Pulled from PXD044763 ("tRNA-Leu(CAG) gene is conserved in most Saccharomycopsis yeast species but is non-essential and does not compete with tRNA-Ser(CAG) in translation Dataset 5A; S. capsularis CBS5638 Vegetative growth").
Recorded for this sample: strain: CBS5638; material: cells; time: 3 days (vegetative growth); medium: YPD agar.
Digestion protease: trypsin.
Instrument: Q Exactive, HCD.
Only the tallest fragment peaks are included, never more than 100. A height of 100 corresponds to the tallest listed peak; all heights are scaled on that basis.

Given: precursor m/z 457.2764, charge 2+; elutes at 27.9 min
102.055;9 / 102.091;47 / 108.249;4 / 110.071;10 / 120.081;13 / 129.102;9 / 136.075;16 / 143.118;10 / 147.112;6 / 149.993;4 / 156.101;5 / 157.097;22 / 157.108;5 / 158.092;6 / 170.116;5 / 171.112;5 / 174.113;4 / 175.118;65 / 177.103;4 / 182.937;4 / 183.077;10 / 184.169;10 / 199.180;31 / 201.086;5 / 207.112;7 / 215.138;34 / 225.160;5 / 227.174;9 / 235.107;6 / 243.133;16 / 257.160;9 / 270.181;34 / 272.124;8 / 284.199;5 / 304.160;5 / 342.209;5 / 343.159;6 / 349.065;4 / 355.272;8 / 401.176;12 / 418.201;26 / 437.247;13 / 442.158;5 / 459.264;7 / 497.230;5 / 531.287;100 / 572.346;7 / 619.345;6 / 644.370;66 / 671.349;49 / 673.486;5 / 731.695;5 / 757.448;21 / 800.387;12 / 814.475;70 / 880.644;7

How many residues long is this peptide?
A total of 8 residues.

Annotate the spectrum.
  175.118 y1 +R
  304.160 y2 +E
  418.201 y3 +N
  531.287 y4 +I
  644.370 y5 +I
  757.448 y6 +L
  814.475 y7 +G
  157.097 b2 +VG
  270.181 b3 +L
  157.108 y1-H2O
  158.092 y1-NH3
  401.176 y3-NH3
  129.102 a2
  143.118 internal GL-CO
  171.112 internal GL
  199.180 internal LI-CO
  227.174 internal LI
  102.055 imm. E

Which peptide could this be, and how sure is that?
{"VGLIINER": "firm"}

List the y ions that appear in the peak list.
y1, y2, y3, y4, y5, y6 and y7.

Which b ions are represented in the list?
b2 and b3.